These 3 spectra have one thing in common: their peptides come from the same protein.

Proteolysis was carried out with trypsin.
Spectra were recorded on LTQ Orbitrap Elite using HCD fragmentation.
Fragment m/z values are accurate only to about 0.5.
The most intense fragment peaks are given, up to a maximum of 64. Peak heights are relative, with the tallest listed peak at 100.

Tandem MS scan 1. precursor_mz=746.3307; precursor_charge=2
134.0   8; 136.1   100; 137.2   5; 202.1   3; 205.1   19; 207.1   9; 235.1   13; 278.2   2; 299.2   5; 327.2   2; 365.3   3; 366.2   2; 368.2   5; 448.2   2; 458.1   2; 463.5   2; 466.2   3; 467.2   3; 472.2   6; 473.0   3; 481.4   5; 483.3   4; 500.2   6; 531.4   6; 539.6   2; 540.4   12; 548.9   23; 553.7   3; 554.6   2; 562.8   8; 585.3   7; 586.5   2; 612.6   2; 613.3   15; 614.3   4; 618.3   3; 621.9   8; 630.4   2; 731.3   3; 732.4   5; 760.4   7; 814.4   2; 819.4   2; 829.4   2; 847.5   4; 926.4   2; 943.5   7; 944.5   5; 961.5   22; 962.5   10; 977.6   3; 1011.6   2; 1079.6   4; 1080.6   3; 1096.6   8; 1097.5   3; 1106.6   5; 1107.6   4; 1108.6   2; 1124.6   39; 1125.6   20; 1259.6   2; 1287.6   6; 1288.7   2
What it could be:
1. FGTGHIFSNYYAD, probability 0.99
Fragment assignments: {"134.0": "y1", "368.2": "y3", "531.4": "y4", "500.2": "b5", "613.3": "b6", "760.4": "b7", "847.5": "b8", "961.5": "b9", "1124.6": "b10", "829.4": "b8-H2O", "943.5": "b9-H2O", "1106.6": "b10-H2O", "278.2": "a3", "1096.6": "a10", "205.1": "y2 or b2", "136.1": "Imm-Y", "614.3": "b6 isotope", "962.5": "b9 isotope", "1125.6": "b10 isotope"}

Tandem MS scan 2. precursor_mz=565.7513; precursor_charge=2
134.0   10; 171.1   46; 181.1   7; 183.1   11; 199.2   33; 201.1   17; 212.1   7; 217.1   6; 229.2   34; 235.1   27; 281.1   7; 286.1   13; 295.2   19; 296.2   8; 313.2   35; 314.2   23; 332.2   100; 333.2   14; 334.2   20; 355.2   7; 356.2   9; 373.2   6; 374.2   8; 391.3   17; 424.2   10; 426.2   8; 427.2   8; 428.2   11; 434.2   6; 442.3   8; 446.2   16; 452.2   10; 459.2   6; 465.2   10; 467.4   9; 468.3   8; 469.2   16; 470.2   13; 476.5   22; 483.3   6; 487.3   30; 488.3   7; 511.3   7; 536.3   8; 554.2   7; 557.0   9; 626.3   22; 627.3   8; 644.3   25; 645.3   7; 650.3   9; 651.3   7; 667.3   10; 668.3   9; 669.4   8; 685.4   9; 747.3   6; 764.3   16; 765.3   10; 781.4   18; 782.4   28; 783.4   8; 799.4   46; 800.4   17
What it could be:
1. LDGSNPTNPTD, probability 0.99
Fragment assignments: {"134.0": "y1", "235.1": "y2", "332.2": "y3", "446.2": "y4", "644.3": "y6", "229.2": "b2", "286.1": "b3", "373.2": "b4", "487.3": "b5", "685.4": "b7", "799.4": "b8", "217.1": "y2-H2O", "428.2": "y4-H2O", "626.3": "y6-H2O", "212.1": "b2-NH3", "355.2": "b4-H2O", "469.2": "b5-H2O", "667.3": "b7-H2O", "781.4": "b8-H2O", "782.4": "b8-NH3", "201.1": "a2", "459.2": "a5", "557.0": "parent-H2O^2+", "488.3": "b5 isotope", "645.3": "y6 isotope", "783.4": "b8-NH3 isotope", "800.4": "b8 isotope"}

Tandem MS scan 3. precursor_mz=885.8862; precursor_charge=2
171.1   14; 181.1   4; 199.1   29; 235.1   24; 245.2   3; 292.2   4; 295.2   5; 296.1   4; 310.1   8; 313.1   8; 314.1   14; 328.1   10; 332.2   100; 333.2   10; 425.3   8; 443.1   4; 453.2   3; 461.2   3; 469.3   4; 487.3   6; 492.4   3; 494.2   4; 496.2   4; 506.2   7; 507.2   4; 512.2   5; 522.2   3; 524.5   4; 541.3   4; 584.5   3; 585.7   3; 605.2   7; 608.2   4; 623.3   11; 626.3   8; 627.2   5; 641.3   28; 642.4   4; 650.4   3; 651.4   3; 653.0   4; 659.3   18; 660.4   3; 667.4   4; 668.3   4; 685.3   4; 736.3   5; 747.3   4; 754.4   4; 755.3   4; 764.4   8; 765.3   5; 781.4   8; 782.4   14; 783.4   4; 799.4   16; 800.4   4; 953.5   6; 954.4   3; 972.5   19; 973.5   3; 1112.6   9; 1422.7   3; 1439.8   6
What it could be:
1. LDGSNPTNPTDPTEPTD, probability 0.99
Fragment assignments: {"235.1": "y2", "332.2": "y3", "461.2": "y4", "659.3": "y6", "972.5": "y9", "487.3": "b5", "685.3": "b7", "799.4": "b8", "1112.6": "b11", "1439.8": "b14", "314.1": "y3-H2O", "443.1": "y4-H2O", "641.3": "y6-H2O", "469.3": "b5-H2O", "667.4": "b7-H2O", "781.4": "b8-H2O", "782.4": "b8-NH3", "1422.7": "b14-NH3", "660.4": "y6 isotope", "783.4": "b8-NH3 isotope", "800.4": "b8 isotope", "973.5": "y9 isotope"}

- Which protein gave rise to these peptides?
  Probable pectate lyase C (Ccel_2243, B8I4T1, Ruminiclostridium cellulolyticum).

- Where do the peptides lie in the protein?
  FGTGHIFSNYYAD (246-258), LDGSNPTNPTD (360-370), LDGSNPTNPTDPTEPTD (360-376).

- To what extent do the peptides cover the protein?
  Coverage 6% (30/462 residues).